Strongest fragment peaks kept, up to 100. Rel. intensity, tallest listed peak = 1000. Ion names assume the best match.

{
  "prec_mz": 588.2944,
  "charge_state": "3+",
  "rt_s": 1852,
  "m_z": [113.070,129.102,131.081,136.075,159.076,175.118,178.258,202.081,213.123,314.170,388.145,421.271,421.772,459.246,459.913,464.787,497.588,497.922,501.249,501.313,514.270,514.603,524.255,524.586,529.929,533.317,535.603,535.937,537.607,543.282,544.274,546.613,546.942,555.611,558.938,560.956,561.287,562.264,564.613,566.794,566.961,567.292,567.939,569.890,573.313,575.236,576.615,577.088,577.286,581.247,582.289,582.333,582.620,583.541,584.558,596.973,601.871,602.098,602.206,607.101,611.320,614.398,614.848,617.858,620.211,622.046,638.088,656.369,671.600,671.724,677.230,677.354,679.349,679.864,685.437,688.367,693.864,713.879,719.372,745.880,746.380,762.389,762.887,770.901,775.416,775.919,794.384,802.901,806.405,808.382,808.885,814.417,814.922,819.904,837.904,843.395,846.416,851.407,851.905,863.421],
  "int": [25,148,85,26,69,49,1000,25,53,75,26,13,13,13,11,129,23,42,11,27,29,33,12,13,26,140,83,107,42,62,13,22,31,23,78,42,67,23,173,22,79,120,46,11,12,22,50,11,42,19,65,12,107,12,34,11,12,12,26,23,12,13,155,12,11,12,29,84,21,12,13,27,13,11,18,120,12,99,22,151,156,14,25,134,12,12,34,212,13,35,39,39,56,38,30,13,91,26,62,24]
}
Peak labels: 175.12 y1 +R, 501.31 y4 +QVV, 614.40 y5 +L, 685.44 y6 +A, 421.27 y7 2+ +R, 464.79 y8 2+ +S, 533.32 y9 2+ +H, 614.85 y10 2+ +Y, 688.37 y11 2+ +M(+15.99), 745.88 y12 2+ +D, 497.59 y12 3+, 802.90 y13 2+ +N, 535.60 y13 3+, 846.42 y14 2+ +S, 564.61 y14 3+, 159.08 b2 +AS, 388.15 b4 +ND, 575.24 b10 2+, 656.37 y11-CH4SO 2+, 713.88 y12-CH4SO 2+, 770.90 y13-CH4SO 2+, 794.38 y13-NH3 2+, 814.42 y14-CH4SO 2+, 837.90 y14-NH3 2+, 131.08 a2, 566.96 prec-CH4SO 3+, 582.29 prec-H2O 3+, 582.62 prec-NH3 3+, 136.08 Y immonium, 421.77 y7 2+ isotope, 497.92 y12 3+ isotope, 535.94 y13 3+ isotope, 567.29 prec-CH4SO 3+ isotope, 746.38 y12 2+ isotope, 814.92 y14-CH4SO 2+ isotope
Likeliest peptide: ASNDM(+15.99)YHSRALQVVR 0.99
Formula: C73H119N25O24S
Error: +1.9 ppm
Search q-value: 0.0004
Protein match: Cystatin-C (CST3, P01034)
Organism: Homo sapiens
Precursor neutral mass: 1761.861 Da
Order taken from the database: Q12-V14

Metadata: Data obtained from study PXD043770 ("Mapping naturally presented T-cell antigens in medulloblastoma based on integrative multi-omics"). Species sampled: Homo sapiens. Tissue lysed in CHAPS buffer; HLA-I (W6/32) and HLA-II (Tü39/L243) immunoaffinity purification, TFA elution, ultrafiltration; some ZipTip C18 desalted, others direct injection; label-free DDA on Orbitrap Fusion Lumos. No protease was added before measurement. The measurements used Orbitrap Fusion Lumos as the mass spectrometer and HCD for fragmentation.